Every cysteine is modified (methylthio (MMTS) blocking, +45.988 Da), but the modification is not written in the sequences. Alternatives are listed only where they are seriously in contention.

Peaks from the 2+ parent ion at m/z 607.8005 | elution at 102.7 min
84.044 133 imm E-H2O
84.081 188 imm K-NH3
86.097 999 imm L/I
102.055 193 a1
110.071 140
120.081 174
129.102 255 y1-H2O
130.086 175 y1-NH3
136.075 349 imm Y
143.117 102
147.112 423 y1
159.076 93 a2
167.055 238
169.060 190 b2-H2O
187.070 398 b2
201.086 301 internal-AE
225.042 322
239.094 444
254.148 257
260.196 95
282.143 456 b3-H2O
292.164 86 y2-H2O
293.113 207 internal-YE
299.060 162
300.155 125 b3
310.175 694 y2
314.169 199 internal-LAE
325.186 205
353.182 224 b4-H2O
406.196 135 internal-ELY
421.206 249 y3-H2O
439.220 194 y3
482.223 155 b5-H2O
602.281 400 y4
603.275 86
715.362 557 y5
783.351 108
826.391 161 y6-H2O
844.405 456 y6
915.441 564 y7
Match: EGLAELYEYK
Chance of being right: 99%
Alternative assignments: none in contention
PTMs: none; Formula: C56H83N11O19; Theoretical neutral mass: 1213.5867 Da; Precursor mass error: -0.2 ppm; Share of listed intensity explained: 79%; From protein: Cytoskeleton-associated protein 5 (CKAP5, Q14008); Location: 1848-1857; Observed mass: 1213.586 Da

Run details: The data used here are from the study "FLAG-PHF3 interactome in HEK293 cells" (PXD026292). This sample is of Homo sapiens origin. The study identifies PHF3 as a reader of the phosphorylated RNA polymerase II C-terminal domain and a regulator of transcription and mRNA stability. This dataset maps the PHF3 interactome: FLAG-tagged PHF3 was transiently expressed in HEK293T cells and immunoprecipitated with anti-FLAG beads, with empty-vector immunoprecipitations as controls, across several independent experiments. Anti-FLAG M2 immunoprecipitation from transfected HEK293T lysates, glycine elution, reduction/alkylation, trypsin digest, C18 StageTip desalting; nanoLC (PepMap C18, 120 min gradient) on Q Exactive, data-dependent top-12 MS/MS. Conditions of this sample: strain: HEK293T; material: cells (anti-FLAG immunoprecipitate); time: 48 h after transfection; extract: glycine eluate, trypsin digest. Protease: trypsin. Fragmentation by HCD; spectra measured on Q Exactive.